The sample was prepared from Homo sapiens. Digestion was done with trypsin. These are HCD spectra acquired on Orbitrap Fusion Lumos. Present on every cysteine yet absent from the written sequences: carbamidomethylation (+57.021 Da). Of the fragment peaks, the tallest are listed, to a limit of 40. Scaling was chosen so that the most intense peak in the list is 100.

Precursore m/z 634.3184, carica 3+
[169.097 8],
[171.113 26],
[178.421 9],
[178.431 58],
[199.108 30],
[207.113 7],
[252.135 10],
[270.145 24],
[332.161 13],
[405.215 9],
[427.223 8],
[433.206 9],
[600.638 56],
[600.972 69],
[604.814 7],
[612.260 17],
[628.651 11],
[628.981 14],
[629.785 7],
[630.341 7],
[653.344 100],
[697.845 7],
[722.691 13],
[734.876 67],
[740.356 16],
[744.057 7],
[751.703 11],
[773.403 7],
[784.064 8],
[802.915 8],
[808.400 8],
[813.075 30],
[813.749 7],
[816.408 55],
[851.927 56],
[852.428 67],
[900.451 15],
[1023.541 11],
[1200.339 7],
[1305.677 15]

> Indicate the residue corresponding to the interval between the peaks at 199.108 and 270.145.
The difference is 71.037, which corresponds to alanine (A), residue mass 71.037.

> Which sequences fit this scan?
TPAYYPNAGLIKNYCR
Assignment confidence: confident

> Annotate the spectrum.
{"169.10": "internal PA", "171.11": "a2", "199.11": "b2", "252.14": "b3-H2O", "270.15": "b3", "332.16": "internal PAY", "405.22": "a4", "427.22": "y6++", "433.21": "b4", "600.64": "y15+++", "600.97": "y15+++ isotope", "604.81": "y10++", "612.26": "y4", "628.65": "parent-NH3+++", "628.98": "parent-NH3+++ isotope", "653.34": "y11++", "734.88": "y12++", "740.36": "y5", "816.41": "y13++", "851.93": "y14++", "852.43": "y14++ isotope", "900.45": "y15++", "1023.54": "y8", "1305.68": "y11"}